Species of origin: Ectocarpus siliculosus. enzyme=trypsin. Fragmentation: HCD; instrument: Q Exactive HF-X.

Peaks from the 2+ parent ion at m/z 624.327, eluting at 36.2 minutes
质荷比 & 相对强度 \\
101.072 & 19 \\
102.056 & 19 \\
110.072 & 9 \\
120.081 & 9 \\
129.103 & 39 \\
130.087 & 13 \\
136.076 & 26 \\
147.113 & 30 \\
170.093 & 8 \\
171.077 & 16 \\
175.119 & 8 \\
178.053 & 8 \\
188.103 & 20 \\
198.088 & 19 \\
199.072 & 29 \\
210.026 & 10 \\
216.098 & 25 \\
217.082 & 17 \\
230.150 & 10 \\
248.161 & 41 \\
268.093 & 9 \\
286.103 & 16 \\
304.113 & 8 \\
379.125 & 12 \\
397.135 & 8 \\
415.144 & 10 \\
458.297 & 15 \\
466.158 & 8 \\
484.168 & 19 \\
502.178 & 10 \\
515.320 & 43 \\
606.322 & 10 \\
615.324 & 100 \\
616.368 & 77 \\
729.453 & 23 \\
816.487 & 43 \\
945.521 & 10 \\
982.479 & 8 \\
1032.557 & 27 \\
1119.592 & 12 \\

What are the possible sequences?
1. QSSESITGPITK - almost certain, 99%

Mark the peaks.
a1 = 101.072, Imm-E = 102.056, y1-H2O = 129.103, y1-NH3 = 130.087, y1 = 147.113, a2 = 188.103, b2-H2O = 198.088, b2-NH3 = 199.072, b2 = 216.098, internal SE = 217.082, y2-H2O = 230.150, y2 = 248.161, b3-NH3 = 286.103, internal SSE = 304.113, b4-NH3 = 415.144, y4 = 458.297, b5-NH3 = 502.178, y5 = 515.320, prec-H2O++ = 615.324, y6 = 616.368, y7 = 729.453, y8 = 816.487, y9 = 945.521, b10-H2O = 982.479, y10 = 1032.557, y11 = 1119.592